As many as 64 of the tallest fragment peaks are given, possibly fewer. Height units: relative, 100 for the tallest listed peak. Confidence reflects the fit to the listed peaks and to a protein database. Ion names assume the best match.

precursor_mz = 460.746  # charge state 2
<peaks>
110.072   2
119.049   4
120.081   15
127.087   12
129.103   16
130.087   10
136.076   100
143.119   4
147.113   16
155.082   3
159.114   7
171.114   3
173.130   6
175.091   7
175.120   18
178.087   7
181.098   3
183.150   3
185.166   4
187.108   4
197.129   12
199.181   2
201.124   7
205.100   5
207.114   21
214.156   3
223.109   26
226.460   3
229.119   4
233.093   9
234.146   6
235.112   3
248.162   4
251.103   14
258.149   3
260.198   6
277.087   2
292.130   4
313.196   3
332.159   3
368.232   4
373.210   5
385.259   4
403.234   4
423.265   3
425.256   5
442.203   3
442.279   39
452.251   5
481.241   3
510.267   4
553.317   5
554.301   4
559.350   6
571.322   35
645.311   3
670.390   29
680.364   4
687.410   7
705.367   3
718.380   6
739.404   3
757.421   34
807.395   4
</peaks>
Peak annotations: 127.087: int(GP-CO); 136.076: Y immonium; 155.082: int(GP); 159.114: int(SV-CO); 175.120: y1; 187.108: int(SV); 201.124: int(VE-CO); 223.109: a2; 229.119: int(VE); 233.093: b2-H2O; 251.103: b2; 332.159: b3-H2O; 368.232: y3-NH3; 385.259: y3; 425.256: y4-NH3; 442.279: y4; 554.301: y5-NH3; 571.322: y5; 670.390: y6; 757.421: y7
Possible peptides:
1) YSVEGPLR	99%
Modifications: none | Monoisotopic mass: 919.4763 Da | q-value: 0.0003 | Order taken from the database: P6-L7

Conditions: The protease here was trypsin. Fragmentation used: HCD.